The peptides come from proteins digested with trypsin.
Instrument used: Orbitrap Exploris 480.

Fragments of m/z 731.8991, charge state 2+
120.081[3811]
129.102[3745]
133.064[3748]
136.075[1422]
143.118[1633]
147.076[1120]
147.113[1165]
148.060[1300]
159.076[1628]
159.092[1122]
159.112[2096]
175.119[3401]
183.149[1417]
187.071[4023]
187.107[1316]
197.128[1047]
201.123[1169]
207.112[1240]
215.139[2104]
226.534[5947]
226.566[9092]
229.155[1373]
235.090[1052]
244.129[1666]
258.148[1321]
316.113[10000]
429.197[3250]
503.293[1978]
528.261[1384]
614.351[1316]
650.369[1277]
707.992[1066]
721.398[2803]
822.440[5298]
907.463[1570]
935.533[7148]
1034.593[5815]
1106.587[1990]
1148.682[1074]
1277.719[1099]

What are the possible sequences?
DAEIVITAFGTVAR, confident

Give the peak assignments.
* 120.081 = imm F
* 159.076 = a2
* 175.119 = y1
* 187.071 = b2
* 197.128 = int IT-18
* 201.123 = int TV
* 215.139 = int IT
* 316.113 = b3
* 429.197 = b4
* 503.293 = y5
* 528.261 = b5
* 721.398 = y7
* 822.440 = y8
* 935.533 = y9
* 1034.593 = y10

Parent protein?
3-methyl-2-oxobutanoate dehydrogenase subunit VorB (CBS1_01015, A0ABX5QPV0), residues 248 to 261.

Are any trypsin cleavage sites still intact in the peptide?
It has none.